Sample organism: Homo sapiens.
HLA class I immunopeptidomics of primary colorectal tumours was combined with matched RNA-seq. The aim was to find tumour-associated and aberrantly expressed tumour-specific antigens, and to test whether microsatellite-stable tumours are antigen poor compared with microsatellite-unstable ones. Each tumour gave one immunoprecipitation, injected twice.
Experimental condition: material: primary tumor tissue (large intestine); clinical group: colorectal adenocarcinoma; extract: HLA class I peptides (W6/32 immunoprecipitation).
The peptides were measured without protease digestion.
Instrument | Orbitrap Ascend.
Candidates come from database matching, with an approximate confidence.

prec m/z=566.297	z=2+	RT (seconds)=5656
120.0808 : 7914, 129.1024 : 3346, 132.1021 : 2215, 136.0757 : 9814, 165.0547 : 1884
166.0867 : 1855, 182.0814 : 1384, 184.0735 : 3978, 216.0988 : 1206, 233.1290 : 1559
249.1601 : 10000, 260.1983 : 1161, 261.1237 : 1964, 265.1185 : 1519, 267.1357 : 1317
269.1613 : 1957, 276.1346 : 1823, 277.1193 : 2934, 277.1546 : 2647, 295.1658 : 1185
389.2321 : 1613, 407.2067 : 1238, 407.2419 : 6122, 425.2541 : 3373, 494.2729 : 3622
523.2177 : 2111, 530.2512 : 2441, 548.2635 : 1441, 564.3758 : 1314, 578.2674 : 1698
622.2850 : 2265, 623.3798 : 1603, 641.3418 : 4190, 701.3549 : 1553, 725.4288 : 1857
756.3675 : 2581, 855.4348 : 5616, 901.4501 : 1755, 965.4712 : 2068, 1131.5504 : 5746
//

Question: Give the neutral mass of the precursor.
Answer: Applying (m/z − 1.00728) × 2 yields 1130.579 Da.

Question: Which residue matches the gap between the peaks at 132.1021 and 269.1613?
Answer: Taking the difference yields 137.0592, in agreement with histidine (H), residue mass 137.0589.

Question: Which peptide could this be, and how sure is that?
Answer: LYVDFPQHL (99%)

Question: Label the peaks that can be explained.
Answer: 132.10 y1, 269.16 y2, 494.27 y4, 641.34 y5, 756.37 y6, 855.43 y7, 277.15 b2, 249.16 a2, 120.08 imm F, 136.08 imm Y

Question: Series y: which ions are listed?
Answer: y1, y2, y4, y5, y6 and y7.

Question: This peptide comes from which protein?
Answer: Signal transducer and activator of transcription 6 (STAT6, P42226), residues 18 to 26.

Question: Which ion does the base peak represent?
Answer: What appears at m/z 249.1601 is a2, namely the first 2 residues (LY), charge 1+, minus CO.